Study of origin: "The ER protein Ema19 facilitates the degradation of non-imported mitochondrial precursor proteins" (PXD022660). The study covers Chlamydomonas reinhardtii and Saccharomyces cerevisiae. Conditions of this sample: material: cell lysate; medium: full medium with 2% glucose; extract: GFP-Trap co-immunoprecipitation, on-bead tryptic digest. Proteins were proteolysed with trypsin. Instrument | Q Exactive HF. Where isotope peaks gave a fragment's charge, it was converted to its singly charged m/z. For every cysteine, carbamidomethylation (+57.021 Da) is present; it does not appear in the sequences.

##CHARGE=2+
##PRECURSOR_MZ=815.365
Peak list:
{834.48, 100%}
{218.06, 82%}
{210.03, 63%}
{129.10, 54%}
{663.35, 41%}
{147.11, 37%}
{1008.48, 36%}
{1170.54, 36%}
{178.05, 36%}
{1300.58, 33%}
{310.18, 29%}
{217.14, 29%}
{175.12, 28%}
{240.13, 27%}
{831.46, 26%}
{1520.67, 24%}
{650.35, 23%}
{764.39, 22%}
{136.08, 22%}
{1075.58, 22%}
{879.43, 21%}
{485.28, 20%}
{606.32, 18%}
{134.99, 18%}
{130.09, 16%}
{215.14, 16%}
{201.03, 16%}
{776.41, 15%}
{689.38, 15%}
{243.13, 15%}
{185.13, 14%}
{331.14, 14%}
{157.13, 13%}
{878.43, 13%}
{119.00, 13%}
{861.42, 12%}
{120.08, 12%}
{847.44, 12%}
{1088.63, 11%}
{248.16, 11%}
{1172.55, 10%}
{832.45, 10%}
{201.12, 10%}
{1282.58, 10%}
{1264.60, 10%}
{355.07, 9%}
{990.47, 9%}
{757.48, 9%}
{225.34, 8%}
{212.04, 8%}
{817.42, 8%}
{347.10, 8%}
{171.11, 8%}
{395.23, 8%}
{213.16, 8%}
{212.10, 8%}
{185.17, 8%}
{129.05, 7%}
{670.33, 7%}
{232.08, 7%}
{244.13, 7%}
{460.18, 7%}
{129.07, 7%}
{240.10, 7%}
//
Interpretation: GCIEYENTGPNFTK, 99%
PTMs: only the fixed ones
Molecular formula: C70H104N18O25S
Share of listed intensity explained: 34%
Source protein: AP-3 complex subunit mu (APM3, P38153)
Neutral mass: 1628.715 Da
Ions assigned:
- immonium F, 120.08
- y1-H2O, 129.10
- y1-NH3, 130.09
- immonium Y, 136.08
- y1, 147.11
- b2, 218.06
- y2, 248.16
- b3, 331.14
- y3, 395.23
- b4, 460.18
- y5, 606.32
- y6, 663.35
- y7, 764.39
- y8-NH3, 861.42
- y8, 878.43
- y9-NH3, 990.47
- y10, 1170.54
- y11-NH3, 1282.58